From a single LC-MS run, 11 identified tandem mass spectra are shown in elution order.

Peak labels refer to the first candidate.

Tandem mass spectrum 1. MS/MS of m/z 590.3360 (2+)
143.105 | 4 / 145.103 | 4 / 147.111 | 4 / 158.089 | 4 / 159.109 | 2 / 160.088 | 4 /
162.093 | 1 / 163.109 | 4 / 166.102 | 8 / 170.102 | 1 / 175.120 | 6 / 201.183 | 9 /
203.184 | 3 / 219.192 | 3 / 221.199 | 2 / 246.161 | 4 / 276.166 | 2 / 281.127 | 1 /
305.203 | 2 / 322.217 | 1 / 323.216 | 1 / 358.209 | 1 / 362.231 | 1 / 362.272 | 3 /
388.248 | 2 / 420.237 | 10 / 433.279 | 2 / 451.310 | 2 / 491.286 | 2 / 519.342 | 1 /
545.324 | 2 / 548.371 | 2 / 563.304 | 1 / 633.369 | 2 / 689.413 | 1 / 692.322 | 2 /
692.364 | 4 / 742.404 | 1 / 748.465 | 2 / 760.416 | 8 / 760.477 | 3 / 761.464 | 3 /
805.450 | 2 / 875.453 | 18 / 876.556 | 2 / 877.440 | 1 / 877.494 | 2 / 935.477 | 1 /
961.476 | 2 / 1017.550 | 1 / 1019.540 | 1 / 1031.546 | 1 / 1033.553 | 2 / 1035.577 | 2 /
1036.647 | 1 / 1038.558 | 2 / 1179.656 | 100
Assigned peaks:
| m/z | ion |
|---|---|
| 175.12 | y1 +R |
| 276.17 | y2 +T |
| 689.41 | y7 |
| 420.24 | b1 +[iTRAQ8plex]-D |
| 491.29 | b2 +A |
| 692.36 | b5 +GSG |
| 805.45 | b6 +L |
| 158.09 | y1-NH3 |
| 358.21 | y3-NH3 |
Candidates:
1) [iTRAQ8plex]-DAGSGLVTR, 90%

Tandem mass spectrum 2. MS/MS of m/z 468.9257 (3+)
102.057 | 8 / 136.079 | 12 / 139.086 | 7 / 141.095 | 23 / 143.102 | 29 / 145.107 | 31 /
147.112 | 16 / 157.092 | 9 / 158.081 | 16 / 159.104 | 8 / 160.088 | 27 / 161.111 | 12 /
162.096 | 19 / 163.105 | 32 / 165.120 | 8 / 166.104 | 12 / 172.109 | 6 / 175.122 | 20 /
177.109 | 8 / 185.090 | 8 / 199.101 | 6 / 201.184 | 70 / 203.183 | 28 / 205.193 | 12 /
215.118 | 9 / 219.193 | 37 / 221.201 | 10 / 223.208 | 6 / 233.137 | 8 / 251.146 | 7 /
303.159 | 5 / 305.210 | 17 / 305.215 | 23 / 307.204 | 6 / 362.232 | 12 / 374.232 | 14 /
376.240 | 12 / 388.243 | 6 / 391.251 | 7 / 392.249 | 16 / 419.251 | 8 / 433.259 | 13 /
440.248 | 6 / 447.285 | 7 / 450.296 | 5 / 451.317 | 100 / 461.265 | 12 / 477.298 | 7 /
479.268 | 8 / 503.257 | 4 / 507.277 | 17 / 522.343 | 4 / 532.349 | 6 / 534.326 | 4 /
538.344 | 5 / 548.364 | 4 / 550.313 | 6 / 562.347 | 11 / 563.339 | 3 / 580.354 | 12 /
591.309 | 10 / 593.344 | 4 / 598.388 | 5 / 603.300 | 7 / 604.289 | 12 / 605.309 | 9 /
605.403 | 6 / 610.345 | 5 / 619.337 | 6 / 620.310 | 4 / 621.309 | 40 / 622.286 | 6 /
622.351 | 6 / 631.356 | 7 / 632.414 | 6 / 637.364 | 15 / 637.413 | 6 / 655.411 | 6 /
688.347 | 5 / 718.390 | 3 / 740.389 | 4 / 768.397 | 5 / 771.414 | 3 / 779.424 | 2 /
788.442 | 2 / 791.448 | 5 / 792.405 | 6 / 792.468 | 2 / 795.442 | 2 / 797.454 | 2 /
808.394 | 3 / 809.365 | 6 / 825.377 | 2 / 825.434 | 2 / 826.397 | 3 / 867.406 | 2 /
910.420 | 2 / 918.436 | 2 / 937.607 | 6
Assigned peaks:
| m/z | ion |
|---|---|
| 451.32 | y1 +K[iTRAQ8plex] |
| 580.35 | y2 +E |
| 392.25 | b1 +[iTRAQ8plex]-S |
| 507.28 | b2 +D |
| 621.31 | b3 +N |
| 768.40 | b4 +F |
| 562.35 | y2-H2O |
| 563.34 | y2-NH3 |
| 603.30 | b3-H2O |
| 604.29 | b3-NH3 |
| 479.27 | a2 |
| 740.39 | a4 |
| 305.22 | tag ion |
Candidates:
1) [iTRAQ8plex]-SDNFGEK[iTRAQ8plex], 98%

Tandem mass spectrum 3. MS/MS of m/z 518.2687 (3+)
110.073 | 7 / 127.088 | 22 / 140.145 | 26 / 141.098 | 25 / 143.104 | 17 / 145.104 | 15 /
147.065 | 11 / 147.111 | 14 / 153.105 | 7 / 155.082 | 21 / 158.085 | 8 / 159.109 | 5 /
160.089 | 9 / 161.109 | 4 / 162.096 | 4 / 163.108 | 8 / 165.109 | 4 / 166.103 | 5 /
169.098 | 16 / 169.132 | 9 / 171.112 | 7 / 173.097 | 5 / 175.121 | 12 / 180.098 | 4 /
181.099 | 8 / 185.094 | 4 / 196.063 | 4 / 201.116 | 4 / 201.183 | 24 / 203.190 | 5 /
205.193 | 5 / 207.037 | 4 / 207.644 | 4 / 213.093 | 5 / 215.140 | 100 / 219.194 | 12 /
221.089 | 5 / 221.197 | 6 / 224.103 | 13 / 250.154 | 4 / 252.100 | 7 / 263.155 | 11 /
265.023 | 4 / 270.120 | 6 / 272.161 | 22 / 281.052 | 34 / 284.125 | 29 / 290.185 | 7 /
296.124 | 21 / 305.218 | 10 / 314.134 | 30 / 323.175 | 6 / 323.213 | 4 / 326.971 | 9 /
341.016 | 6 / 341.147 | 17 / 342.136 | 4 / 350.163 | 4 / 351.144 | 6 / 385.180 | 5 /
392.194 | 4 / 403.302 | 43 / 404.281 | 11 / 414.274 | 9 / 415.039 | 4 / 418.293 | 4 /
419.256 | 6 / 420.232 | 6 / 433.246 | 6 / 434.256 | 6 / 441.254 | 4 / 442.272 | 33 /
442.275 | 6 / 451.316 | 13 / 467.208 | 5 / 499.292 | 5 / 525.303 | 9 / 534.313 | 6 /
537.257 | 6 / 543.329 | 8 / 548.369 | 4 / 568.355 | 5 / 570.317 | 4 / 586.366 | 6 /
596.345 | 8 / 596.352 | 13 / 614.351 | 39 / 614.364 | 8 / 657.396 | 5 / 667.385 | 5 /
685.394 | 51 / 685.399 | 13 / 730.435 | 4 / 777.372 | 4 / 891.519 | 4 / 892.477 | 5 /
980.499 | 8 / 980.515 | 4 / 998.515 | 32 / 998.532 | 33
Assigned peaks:
| m/z | ion |
|---|---|
| 215.14 | y2 +PV |
| 272.16 | y3 +G |
| 442.27 | b1 +[iTRAQ8plex]-H |
| 543.33 | b2 +T |
| 614.35 | b3 +A |
| 685.39 | b4 +A |
| 998.52 | b7 +PTD |
| 537.26 | y6-H2O |
| 525.30 | b2-H2O |
| 263.16 | b2-H2O++ |
| 596.35 | b3-H2O |
| 667.39 | b4-H2O |
| 433.25 | b6-H2O++ |
| 980.52 | b7-H2O |
| 414.27 | a1 |
| 586.37 | a3 |
| 657.40 | a4 |
| 284.13 | int DPA |
| 296.12 | int PTD-H2O |
| 314.13 | int PTD |
| 341.15 | int PADG |
| 110.07 | imm(H) |
Candidates:
1) [iTRAQ8plex]-HTAAPTDPADGPV, 99%

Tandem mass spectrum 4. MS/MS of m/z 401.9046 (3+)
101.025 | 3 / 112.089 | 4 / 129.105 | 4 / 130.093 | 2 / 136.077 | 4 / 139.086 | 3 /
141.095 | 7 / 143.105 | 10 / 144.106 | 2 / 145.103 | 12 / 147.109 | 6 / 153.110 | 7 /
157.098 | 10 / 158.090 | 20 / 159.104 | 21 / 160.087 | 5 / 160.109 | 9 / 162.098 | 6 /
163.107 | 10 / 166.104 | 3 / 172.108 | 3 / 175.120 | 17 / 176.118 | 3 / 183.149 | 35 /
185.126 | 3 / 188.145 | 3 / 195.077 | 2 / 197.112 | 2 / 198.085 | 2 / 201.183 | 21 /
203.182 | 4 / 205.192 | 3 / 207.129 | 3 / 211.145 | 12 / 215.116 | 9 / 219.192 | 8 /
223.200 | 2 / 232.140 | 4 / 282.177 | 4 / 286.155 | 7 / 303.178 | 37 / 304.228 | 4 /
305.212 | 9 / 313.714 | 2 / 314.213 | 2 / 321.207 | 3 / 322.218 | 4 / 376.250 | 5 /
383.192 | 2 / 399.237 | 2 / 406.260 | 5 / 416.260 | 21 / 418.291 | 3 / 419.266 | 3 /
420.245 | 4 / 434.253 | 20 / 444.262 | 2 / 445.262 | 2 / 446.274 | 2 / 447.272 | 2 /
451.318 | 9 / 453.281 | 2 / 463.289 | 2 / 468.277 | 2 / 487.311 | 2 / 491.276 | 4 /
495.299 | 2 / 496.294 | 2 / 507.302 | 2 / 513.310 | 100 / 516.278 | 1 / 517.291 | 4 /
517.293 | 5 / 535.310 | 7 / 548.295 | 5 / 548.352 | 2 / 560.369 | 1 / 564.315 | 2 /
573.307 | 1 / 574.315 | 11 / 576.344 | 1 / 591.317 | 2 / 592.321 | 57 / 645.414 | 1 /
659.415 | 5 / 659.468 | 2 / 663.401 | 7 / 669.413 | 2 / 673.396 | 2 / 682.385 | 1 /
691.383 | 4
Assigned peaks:
| m/z | ion |
|---|---|
| 175.12 | y1 +R |
| 232.14 | y2 +G |
| 303.18 | y3 +A |
| 416.26 | y4 +I |
| 513.31 | y5 +P |
| 669.41 | y7 +GV |
| 434.25 | b1 +[iTRAQ8plex]-E |
| 535.31 | b2 +T |
| 592.32 | b3 +G |
| 691.38 | b4 +V |
| 158.09 | y1-NH3 |
| 215.12 | y2-NH3 |
| 286.16 | y3-NH3 |
| 399.24 | y4-NH3 |
| 496.29 | y5-NH3 |
| 517.29 | b2-H2O |
| 574.32 | b3-H2O |
| 406.26 | a1 |
| 507.30 | a2 |
| 663.40 | a4 |
| 157.10 | int GV |
| 183.15 | int PI-CO |
| 185.13 | int IA |
| 211.15 | int PI |
| 305.21 | tag ion |
Candidates:
1) [iTRAQ8plex]-ETGVPIAGR, 99%

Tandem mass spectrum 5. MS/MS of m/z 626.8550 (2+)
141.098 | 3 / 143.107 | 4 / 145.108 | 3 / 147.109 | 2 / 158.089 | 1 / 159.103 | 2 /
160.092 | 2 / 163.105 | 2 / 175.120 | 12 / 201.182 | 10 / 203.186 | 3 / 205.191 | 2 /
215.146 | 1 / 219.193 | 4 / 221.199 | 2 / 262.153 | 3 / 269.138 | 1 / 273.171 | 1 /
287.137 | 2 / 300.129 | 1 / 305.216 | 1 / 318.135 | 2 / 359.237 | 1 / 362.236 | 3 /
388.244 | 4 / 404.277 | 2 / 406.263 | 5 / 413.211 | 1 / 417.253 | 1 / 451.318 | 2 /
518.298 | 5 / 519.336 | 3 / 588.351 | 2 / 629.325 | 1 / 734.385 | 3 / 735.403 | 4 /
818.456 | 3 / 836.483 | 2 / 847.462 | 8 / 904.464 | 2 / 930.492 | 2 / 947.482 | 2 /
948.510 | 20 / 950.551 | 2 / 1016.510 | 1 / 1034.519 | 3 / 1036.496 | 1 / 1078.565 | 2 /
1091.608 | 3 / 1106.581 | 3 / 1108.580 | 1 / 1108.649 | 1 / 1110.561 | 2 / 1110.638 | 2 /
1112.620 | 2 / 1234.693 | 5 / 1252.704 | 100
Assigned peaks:
| m/z | ion |
|---|---|
| 175.12 | y1 +R |
| 417.25 | y3 +IE |
| 518.30 | y4 +T |
| 734.39 | y6 +SE |
| 847.46 | y7 +I |
| 406.26 | b1 +[iTRAQ8plex]-T |
| 519.34 | b2 +I |
| 836.48 | b5 +SET |
| 287.14 | y2-NH3 |
| 629.33 | y5-H2O |
| 818.46 | b5-H2O |
| 305.22 | tag ion |
Candidates:
1) [iTRAQ8plex]-TISETIER, 98%

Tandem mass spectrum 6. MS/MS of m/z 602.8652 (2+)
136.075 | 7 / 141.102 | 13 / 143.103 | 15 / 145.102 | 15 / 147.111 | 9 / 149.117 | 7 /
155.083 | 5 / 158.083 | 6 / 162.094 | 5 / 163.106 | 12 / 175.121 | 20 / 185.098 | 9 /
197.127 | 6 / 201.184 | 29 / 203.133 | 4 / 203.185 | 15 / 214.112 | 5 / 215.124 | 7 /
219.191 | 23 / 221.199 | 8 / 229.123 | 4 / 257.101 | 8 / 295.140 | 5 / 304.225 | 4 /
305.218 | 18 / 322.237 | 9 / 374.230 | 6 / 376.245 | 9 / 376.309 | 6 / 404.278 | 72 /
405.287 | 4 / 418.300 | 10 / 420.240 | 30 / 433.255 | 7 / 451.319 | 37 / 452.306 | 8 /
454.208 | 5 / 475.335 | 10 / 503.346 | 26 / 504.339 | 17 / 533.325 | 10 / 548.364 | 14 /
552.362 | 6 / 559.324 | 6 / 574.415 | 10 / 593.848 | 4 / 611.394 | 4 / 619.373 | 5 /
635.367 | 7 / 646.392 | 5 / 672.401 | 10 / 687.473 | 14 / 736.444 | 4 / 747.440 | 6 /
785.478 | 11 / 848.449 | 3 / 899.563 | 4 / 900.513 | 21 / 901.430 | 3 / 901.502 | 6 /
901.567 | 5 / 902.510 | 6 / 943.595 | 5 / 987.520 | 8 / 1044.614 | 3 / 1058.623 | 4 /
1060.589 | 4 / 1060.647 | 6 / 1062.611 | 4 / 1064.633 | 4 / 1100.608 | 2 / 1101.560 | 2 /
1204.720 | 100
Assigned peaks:
| m/z | ion |
|---|---|
| 175.12 | y1 +R |
| 559.32 | y5 |
| 672.40 | y6 +L |
| 785.48 | y7 +L |
| 420.24 | b1 +[iTRAQ8plex]-D |
| 533.33 | b2 +L |
| 943.60 | b6 |
| 593.85 | precursor-H2O++ |
| 1204.72 | precursor |
Candidates:
1) [iTRAQ8plex]-DLLTPVSR, 90%

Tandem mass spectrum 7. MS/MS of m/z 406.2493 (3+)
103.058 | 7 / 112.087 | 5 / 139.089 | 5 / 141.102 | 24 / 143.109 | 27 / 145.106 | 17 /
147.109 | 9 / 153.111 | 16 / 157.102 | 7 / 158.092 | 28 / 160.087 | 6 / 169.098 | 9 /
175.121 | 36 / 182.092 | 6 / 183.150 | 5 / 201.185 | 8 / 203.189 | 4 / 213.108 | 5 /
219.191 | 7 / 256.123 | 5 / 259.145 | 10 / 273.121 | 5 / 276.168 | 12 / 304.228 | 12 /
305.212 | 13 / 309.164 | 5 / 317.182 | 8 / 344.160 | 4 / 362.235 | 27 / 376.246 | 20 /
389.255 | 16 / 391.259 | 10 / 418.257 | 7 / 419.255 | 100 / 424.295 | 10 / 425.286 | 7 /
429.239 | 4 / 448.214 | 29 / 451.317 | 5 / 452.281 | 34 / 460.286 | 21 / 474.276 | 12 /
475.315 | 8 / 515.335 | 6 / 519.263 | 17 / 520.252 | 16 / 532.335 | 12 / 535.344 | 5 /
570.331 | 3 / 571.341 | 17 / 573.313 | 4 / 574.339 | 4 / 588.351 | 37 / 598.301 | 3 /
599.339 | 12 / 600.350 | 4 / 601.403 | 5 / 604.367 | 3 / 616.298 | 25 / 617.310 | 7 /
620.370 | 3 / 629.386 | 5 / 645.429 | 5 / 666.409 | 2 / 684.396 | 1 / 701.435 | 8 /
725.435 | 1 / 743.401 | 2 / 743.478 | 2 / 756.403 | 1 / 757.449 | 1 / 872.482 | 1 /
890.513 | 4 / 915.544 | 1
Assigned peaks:
| m/z | ion |
|---|---|
| 175.12 | y1 +R |
| 276.17 | y2 +T |
| 389.26 | y3 +L |
| 460.29 | y4 +A |
| 588.35 | y5 +Q |
| 701.44 | y6 +L |
| 362.24 | b1 +[iTRAQ8plex]-G |
| 419.26 | b2 +G |
| 629.39 | b4 +PL |
| 757.45 | b5 +Q |
| 158.09 | y1-NH3 |
| 259.15 | y2-NH3 |
| 570.33 | y5-H2O |
| 684.40 | y6-NH3 |
| 391.26 | a2 |
| 601.40 | a4 |
| 112.09 | imm(R-NH3) |
| 305.21 | tag ion |
Candidates:
1) [iTRAQ8plex]-GGPLQALTR, 99%

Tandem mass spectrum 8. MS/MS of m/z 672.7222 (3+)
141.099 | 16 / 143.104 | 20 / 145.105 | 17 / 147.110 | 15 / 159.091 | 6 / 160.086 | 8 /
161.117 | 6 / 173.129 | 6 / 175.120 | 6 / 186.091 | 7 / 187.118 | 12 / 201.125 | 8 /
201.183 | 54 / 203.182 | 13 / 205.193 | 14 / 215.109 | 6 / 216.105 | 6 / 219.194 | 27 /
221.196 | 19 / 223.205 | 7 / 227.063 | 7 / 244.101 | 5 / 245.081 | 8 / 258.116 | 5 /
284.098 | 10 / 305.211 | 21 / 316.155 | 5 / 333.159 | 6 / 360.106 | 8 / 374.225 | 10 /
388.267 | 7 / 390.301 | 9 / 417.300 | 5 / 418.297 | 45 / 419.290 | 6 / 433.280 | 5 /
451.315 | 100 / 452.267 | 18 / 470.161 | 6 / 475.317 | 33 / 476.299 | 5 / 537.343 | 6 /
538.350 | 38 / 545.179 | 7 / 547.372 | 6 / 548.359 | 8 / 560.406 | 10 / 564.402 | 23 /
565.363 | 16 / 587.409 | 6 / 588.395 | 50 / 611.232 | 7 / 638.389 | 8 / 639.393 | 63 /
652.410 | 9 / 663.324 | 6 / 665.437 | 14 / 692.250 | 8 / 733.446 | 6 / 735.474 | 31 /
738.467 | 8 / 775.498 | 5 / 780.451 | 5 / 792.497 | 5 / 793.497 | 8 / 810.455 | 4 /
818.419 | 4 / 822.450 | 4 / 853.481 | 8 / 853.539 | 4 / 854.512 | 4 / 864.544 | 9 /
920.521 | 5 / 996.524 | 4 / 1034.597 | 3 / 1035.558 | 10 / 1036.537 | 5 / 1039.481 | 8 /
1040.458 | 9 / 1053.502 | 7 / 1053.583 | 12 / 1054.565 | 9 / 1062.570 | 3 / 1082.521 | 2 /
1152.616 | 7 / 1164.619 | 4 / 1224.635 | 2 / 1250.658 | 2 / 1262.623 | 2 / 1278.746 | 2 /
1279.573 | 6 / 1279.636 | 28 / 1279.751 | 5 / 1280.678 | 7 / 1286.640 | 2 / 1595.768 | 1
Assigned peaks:
| m/z | ion |
|---|---|
| 451.32 | y1 +K[iTRAQ8plex] |
| 564.40 | y2 +L |
| 665.44 | y3 +T |
| 793.50 | y4 +Q |
| 864.54 | y5 +A |
| 565.36 | b2 +[iTRAQ8plex]-FL |
| 780.45 | b4 +SQ |
| 996.52 | b6 +ES |
| 1152.62 | b8 +GV |
| 547.37 | y2-NH3 |
| 775.50 | y4-H2O |
| 1036.54 | b7-NH3 |
| 305.21 | tag ion |
Candidates:
1) [iTRAQ8plex]-FLSQESGVAQTLK[iTRAQ8plex], 98%

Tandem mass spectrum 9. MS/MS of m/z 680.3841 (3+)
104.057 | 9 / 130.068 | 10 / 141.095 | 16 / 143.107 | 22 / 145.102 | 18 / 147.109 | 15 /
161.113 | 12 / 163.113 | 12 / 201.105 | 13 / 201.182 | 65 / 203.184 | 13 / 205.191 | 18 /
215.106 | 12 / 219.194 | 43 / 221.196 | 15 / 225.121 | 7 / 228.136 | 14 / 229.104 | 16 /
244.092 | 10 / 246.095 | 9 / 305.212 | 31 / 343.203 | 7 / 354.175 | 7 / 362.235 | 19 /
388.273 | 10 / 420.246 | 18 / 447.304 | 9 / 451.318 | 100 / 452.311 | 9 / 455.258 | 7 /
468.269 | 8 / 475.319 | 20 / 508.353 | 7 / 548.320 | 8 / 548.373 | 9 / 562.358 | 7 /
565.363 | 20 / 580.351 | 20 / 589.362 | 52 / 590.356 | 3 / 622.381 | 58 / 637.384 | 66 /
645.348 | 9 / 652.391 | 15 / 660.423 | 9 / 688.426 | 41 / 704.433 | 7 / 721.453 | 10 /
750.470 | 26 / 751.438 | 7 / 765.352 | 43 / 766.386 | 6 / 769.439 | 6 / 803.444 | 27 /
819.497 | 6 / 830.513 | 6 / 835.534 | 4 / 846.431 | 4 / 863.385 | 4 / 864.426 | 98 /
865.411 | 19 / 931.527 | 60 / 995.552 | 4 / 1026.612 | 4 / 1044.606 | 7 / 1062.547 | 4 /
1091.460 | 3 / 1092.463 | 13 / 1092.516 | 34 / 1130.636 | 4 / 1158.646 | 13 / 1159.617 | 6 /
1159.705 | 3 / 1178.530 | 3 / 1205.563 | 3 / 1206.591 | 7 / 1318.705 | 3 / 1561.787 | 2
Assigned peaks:
| m/z | ion |
|---|---|
| 451.32 | y1 +K[iTRAQ8plex] |
| 637.38 | y3 +GE |
| 750.47 | y4 +L |
| 995.55 | y6 +NM |
| 362.24 | b1 +[iTRAQ8plex]-G |
| 475.32 | b2 +L |
| 589.36 | b3 +N |
| 688.43 | b4 +V |
| 931.53 | b6 +DQ |
| 1044.61 | b7 +L |
| 1158.65 | b8 +N |
| 562.36 | y2-H2O |
| 305.21 | tag ion |
Candidates:
1) [iTRAQ8plex]-GLNVDQLNMLGEK[iTRAQ8plex], 99%

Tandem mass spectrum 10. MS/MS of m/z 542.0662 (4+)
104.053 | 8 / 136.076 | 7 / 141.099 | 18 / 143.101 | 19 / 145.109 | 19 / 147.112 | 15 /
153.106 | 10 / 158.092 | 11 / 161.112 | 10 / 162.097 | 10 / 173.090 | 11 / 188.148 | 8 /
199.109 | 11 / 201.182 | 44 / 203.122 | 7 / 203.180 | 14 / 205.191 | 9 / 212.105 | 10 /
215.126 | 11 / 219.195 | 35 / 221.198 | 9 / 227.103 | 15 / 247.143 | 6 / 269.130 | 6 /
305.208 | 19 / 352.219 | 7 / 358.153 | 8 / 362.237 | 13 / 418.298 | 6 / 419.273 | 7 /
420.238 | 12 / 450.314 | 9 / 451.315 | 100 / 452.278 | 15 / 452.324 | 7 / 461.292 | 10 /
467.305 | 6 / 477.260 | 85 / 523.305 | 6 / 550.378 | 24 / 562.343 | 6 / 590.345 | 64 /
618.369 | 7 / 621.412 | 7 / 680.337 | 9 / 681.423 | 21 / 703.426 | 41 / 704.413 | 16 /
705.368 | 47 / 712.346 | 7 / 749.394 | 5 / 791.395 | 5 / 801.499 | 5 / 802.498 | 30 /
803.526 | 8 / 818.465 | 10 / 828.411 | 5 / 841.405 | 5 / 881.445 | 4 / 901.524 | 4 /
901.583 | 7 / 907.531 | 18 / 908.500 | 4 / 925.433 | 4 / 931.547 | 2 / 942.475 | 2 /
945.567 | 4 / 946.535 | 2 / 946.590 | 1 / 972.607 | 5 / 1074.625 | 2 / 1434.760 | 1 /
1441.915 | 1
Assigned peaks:
| m/z | ion |
|---|---|
| 451.32 | y1 +K[iTRAQ8plex] |
| 550.38 | y2 +V |
| 681.42 | y3 +M |
| 907.53 | y5 +PE |
| 362.24 | b1 +[iTRAQ8plex]-G |
| 477.26 | b2 +D |
| 590.35 | b3 +I |
| 703.43 | b4 +L |
| 802.50 | b5 +V |
| 901.58 | b6 +V |
| 972.61 | b7 +A |
| 562.34 | a3 |
| 173.09 | int AT |
| 199.11 | int PE-CO |
| 227.10 | int PE |
| 104.05 | imm(M) |
Candidates:
1) [iTRAQ8plex]-GDILVVATGQPEMVK[iTRAQ8plex], 99%

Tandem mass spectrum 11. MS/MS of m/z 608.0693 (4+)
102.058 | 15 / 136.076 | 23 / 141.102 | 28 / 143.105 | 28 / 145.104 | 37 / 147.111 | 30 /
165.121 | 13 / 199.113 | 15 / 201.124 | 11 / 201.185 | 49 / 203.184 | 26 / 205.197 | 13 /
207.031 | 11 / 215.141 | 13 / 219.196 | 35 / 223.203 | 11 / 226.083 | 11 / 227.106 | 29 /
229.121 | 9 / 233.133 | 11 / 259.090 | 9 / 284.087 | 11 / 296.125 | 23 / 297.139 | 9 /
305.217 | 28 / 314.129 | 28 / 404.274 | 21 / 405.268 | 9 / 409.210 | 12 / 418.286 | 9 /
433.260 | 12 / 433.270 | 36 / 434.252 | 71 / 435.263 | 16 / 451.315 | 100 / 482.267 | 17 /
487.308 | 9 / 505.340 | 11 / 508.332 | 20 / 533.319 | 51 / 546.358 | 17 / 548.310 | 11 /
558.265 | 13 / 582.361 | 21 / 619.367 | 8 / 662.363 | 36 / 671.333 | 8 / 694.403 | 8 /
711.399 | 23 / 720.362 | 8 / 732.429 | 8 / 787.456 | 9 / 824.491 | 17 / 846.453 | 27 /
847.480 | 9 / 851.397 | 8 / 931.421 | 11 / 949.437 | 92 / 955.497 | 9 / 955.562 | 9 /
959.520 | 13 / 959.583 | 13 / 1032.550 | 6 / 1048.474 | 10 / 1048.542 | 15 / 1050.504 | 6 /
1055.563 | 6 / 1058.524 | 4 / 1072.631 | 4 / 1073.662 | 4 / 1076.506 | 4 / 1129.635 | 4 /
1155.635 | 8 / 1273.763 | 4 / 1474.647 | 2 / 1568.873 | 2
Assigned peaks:
| m/z | ion |
|---|---|
| 451.32 | y1 +K[iTRAQ8plex] |
| 582.36 | y2 +M |
| 711.40 | y3 +E |
| 824.49 | y4 +L |
| 1155.64 | y7 +SIM |
| 434.25 | b1 +[iTRAQ8plex]-E |
| 533.32 | b2 +V |
| 662.36 | b3 +E |
| 949.44 | b6 +GDD |
| 931.42 | b6-H2O |
Candidates:
1) [iTRAQ8plex]-EVEGDDVPESIMLEMK[iTRAQ8plex], 90%

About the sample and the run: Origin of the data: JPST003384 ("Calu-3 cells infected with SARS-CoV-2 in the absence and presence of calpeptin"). The specimen is from Homo sapiens. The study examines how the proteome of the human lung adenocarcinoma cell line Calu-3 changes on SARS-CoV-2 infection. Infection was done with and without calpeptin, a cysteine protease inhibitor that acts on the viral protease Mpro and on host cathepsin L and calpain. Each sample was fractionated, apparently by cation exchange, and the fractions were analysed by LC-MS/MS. Conditions of this sample: strain: Calu-3; material: cells. The proteins were cleaved with trypsin. Data acquired on TripleTOF 5600.